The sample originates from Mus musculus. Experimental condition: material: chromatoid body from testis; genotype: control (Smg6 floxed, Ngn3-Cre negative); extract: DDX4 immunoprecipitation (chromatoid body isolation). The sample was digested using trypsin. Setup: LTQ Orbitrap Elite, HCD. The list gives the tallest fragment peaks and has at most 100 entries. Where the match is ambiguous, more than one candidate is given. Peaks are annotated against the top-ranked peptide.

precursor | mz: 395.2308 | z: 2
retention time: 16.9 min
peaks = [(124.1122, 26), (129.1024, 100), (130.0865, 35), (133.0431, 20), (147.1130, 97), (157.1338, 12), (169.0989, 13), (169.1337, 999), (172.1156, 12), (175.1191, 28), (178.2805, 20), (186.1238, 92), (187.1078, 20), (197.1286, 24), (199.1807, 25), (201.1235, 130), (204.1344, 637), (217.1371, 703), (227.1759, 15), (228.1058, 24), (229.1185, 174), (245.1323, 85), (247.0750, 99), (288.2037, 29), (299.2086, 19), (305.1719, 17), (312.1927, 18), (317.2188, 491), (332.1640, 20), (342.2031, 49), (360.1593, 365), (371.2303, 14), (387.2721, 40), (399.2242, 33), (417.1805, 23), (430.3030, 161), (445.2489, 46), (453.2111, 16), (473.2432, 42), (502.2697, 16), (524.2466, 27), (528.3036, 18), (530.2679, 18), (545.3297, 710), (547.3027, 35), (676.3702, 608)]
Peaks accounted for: y1 = 147.1130; y2 = 204.1344; y3 = 317.2188; y4 = 430.3030; y5 = 545.3297; y6 = 676.3702; b2 = 245.1323; b3 = 360.1593; b4 = 473.2432; y1-H2O = 129.1024; y1-NH3 = 130.0865; y2-H2O = 186.1238; y2-NH3 = 187.1078; y3-H2O = 299.2086; y5-NH3 = 528.3036; a2 = 217.1371; a3 = 332.1640; a4 = 445.2489; internal-II-CO = 199.1807; internal-DI-CO = 201.1235; internal-II = 227.1759; internal-DI = 229.1185; internal-MD = 247.0750; internal-DII = 342.2031; internal-DIIG = 399.2242
ID: LMDIIGK (prob. 99%)
Modified residues: none | Theoretical neutral mass: 788.4466 Da | Precursor error: +0.6 ppm | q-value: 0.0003 | From protein: ATP-dependent RNA helicase DDX4 (Ddx4, Q61496) | Position in protein: 399-405 | Species: Mus musculus | Observed mass: 788.447 Da | Order not fixed by the main ion series: none